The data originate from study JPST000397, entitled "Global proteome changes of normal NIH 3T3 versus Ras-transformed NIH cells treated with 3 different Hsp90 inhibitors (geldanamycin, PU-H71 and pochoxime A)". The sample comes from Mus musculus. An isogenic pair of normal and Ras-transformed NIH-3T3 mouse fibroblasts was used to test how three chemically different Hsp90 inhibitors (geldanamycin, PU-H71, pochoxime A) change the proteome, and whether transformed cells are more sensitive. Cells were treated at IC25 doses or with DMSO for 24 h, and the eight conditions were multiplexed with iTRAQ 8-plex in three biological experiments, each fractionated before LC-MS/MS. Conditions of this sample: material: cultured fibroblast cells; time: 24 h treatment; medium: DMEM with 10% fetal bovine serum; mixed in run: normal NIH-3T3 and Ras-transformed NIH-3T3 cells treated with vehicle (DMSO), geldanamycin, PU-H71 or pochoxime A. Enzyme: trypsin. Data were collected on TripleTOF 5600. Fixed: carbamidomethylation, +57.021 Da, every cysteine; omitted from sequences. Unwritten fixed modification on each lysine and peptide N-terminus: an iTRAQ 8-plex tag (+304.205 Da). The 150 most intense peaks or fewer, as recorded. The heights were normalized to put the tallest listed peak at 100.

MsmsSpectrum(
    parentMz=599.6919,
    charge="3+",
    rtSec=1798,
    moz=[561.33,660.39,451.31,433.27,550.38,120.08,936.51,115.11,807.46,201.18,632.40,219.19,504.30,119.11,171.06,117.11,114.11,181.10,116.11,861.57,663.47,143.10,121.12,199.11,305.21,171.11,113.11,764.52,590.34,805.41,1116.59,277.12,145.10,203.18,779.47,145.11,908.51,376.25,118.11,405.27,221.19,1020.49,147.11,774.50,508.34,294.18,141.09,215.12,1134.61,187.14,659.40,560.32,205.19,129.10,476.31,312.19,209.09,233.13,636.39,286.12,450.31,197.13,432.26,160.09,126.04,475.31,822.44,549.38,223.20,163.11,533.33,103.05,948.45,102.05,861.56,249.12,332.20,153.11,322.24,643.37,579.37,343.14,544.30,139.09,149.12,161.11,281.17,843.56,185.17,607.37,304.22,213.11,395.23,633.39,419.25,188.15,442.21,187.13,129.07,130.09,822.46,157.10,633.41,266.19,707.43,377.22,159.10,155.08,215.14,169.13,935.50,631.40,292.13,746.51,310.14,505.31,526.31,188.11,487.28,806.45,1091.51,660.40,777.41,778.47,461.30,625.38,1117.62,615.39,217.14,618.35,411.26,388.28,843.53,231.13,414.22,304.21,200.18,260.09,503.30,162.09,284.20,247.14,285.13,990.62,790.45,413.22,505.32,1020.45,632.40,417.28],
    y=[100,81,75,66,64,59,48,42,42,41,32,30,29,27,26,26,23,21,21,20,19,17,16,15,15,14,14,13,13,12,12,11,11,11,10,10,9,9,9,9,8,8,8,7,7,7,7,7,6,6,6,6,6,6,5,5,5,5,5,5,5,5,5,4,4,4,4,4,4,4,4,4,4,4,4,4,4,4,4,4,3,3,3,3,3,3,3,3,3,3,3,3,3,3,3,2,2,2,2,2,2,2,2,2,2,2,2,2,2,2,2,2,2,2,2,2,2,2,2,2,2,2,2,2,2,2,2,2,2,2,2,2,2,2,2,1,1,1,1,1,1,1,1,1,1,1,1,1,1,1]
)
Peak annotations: {"451.31": "y1 +K", "550.38": "y2 +V", "663.47": "y3 +I", "764.52": "y4 +T", "861.57": "y5 +P", "433.27": "b1 +Q", "504.30": "b2 +A", "561.33": "b3 +G", "660.39": "b4 +V", "807.46": "b5 +F", "936.51": "b6 +E", "1134.61": "b8 +PT", "746.51": "y4-H2O", "843.56": "y5-H2O", "487.28": "b2-NH3", "544.30": "b3-NH3", "643.37": "b4-NH3", "1116.59": "b8-H2O", "405.27": "a1", "476.31": "a2", "533.33": "a3", "632.40": "a4", "779.47": "a5", "908.51": "a6", "129.07": "AG internal", "129.10": "GV-CO internal", "157.10": "GV internal", "171.11": "PT-CO internal", "181.10": "PT-H2O internal", "199.11": "PT internal", "247.14": "VF internal", "249.12": "FE-CO internal", "277.12": "FE internal", "294.18": "PTI-H2O internal", "312.19": "PTI internal", "411.26": "PTIV internal", "102.05": "imm(E)", "305.21": "whole tag", "113.11": "reporter", "114.11": "reporter", "115.11": "reporter", "116.11": "reporter", "117.11": "reporter", "118.11": "reporter", "119.11": "reporter", "121.12": "reporter", "505.31": "b2 13C"}
Candidate: QAGVFEPTIVK
ID confidence: 99%
Other contenders: nothing close
Formula: C69[13C]14H137N19[15N]2O22
Calculated monoisotopic mass: 1796.0657 Da
Error: -6.6 ppm
Matched intensity: 64%
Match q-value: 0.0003
Protein's organism: Mus musculus